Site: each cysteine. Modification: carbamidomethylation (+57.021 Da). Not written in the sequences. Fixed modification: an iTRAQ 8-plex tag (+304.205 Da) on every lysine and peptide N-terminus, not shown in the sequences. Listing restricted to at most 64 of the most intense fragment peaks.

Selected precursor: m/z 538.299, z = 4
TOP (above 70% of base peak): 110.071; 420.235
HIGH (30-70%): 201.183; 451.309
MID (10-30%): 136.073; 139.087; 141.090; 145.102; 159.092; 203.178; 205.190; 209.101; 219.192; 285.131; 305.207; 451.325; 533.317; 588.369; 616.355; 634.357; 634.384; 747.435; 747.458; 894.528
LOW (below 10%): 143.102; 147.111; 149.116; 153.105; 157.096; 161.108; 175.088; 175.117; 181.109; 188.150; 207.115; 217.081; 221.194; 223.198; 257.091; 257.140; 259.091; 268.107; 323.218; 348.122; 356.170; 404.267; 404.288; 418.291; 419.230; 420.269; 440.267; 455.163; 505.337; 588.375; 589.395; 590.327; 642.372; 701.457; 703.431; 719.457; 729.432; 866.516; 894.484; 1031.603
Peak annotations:
m/z 451.325: y1
m/z 588.375: y2
m/z 701.457: y3
m/z 420.235: b1
m/z 533.317: b2
m/z 747.458: b4
m/z 894.528: b5
m/z 1031.603: b6
m/z 616.355: b3-H2O
m/z 729.432: b4-H2O
m/z 505.337: a2
m/z 719.457: a4
m/z 348.122: MDT internal
m/z 356.170: FHA internal
m/z 110.071: immonium H
Likeliest peptide: DITLFHAMDTLHK
Conf.: high, 99%
Modifications: only the fixed ones
Elemental formula: C83[13C]14H156N24[15N]2O26S
Calculated mass: 2149.1815 Da
Intensity explained: 42%
Backbone bonds with an ion: 8 of 12
Protein's organism: Felis catus
Neutral mass: 2149.167 Da
Order not shown by the fragments: T3-L4, A7-T10

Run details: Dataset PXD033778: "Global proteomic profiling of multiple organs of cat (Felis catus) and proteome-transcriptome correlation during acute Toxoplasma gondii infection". The sample was obtained from Felis catus. The sample: time: 7 days post-infection. Proteolysis was carried out with trypsin. Data were collected on TripleTOF 5600.